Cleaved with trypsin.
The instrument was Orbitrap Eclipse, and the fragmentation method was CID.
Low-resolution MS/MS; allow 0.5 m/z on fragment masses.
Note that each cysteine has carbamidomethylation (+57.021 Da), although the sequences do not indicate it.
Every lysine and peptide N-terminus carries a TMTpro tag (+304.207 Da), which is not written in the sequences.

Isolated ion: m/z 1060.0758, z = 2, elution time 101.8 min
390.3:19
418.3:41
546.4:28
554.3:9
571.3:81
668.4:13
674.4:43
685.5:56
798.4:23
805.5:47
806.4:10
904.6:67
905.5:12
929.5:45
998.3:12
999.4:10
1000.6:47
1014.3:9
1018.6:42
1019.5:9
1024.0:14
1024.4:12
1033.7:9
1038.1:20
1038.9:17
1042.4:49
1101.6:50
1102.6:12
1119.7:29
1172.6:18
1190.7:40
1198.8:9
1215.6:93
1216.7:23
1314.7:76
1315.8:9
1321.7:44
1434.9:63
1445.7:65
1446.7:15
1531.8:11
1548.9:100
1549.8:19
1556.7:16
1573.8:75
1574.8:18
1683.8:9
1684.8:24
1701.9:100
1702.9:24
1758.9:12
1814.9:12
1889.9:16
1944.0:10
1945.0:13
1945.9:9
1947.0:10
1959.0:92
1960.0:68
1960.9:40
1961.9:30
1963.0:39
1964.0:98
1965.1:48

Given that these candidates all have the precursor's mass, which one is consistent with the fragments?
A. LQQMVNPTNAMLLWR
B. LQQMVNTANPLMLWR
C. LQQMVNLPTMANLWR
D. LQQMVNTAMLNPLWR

Which one? D, LQQMVNTAMLNPLWR. The b and y ions that match come to 15 for A, 18 for B, 15 for C and 24 for D.

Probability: 99%
Matched peaks: b_11 1548.9, y_14 1701.9, y_10 1215.6, y_4 571.3, y_11 1314.7, y_13 1573.8, b_5 904.6, y_12 1445.7, b_10 1434.9, y_5 685.5, y_9 1101.6, b_4 805.5, y_8 1000.6, y_7 929.5, b_9 1321.7, b_3 674.4, b_6 1018.6, b_1 418.3, b_8 1190.7, b_7 1119.7, b_2 546.4, y_14-NH3 1684.8, y_14 M+1 1702.9, y_10 M+1 1216.7, y_6 798.4, a_1 390.3, b_11 M+1 1549.8, y_13 M+1 1574.8, b_8-H2O 1172.6, y_13-NH3 1556.7, y_12 M+1 1446.7, y_5-NH3 668.4, b_5 M+1 905.5, b_13 1758.9, b_11-NH3 1531.8, b_4 M+1 806.4, y_4-NH3 554.3, y_11 M+1 1315.8, b_6 M+1 1019.5, y_14-H2O 1683.8